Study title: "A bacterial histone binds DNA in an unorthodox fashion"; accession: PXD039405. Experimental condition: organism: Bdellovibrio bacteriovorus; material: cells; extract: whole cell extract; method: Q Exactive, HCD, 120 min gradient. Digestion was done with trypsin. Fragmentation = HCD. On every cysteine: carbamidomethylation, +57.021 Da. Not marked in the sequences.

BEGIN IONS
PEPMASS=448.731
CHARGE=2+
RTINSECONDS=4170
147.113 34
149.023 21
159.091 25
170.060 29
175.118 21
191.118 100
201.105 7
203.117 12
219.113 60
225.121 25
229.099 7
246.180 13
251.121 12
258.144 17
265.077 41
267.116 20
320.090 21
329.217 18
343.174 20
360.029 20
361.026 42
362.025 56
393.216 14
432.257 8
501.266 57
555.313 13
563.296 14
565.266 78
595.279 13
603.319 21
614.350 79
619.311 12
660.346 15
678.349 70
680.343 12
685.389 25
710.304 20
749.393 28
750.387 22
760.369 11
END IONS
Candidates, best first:
  FAIGDM[+15.9949]VK, probability 0.99
PTMs: oxidation on M6 | Elemental formula: C40H65N9O12S | Calculated monoisotopic mass: 895.4473 Da | Share of listed intensity explained: 53% | Cleavages seen: 6 of 7 | Organism: Bdellovibrio bacteriovorus | Order not shown by the fragments: G4-D5
Annotation:
mz,ion
147.113,y1
246.180,y2
393.216,y3
565.266,y5
678.349,y6
749.393,y7
219.113,b2
329.217,y3-CH4SO
501.266,y5-CH4SO
614.350,y6-CH4SO
685.389,y7-CH4SO
201.105,b2-H2O
191.118,a2
320.090,int(GDM[+15.9949])